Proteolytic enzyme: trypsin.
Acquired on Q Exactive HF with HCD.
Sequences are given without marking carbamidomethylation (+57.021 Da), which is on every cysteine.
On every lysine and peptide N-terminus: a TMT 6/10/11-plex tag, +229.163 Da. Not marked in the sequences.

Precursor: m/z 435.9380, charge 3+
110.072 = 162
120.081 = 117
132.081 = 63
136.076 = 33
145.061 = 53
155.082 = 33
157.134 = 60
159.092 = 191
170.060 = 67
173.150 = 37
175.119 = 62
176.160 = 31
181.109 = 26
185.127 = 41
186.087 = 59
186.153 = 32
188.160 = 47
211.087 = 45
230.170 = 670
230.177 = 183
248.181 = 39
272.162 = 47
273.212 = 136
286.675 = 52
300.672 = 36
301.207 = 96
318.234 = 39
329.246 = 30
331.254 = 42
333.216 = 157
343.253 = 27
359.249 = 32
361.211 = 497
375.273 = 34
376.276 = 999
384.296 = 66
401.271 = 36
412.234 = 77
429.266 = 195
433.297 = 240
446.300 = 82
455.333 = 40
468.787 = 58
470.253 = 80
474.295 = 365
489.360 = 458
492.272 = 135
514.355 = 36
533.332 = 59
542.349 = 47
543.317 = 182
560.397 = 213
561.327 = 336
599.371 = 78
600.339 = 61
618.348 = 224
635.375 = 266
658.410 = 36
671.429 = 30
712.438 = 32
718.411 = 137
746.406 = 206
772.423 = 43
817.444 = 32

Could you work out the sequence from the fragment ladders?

The precursor ion at m/z 435.9380 carries charge 3+, so its neutral mass is 1304.792 Da.

y series read C-terminus first; origin at water plus a proton (19.018):
y1 376.276: +357.258 = K(+229.16)
y2 489.360: +113.084 = L/I
y3 560.397: +71.037 = A
Gap between the last y ion and the whole peptide (MH+): 745.40 = an unread stretch

b ladder (N-terminus first), start = proton (1.007):
b1 361.211: +360.204 = M with the terminal +229.16
b2 474.295: +113.084 = L/I
b3 561.327: +87.032 = S
b4 618.348: +57.021 = G
b5 746.406: +128.058 = Q
b6 817.444: +71.038 = A
Step from the last b ion to MH+ less water: 470.34 = tentatively K(+229.16) + L/I, order unknown

It matches MLSGQALK, which is 1304.789 Da by calculation. The mass differences alone cannot distinguish L from I.

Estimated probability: 99%
Interpreted peaks: 376.276 [y1]; 489.360 [y2]; 560.397 [y3]; 361.211 [b1]; 474.295 [b2]; 561.327 [b3]; 618.348 [b4]; 746.406 [b5]; 817.444 [b6]; 359.249 [y1-NH3]; 671.429 [y4-NH3]; 543.317 [b3-H2O]; 600.339 [b4-H2O]; 333.216 [a1]; 446.300 [a2]; 533.332 [a3]; 718.411 [a5]; 145.061 [int(SG)]; 157.134 [int(AL-CO)]; 185.127 [int(AL)]; 186.087 [int(GQ)]; 230.170 [tag ion]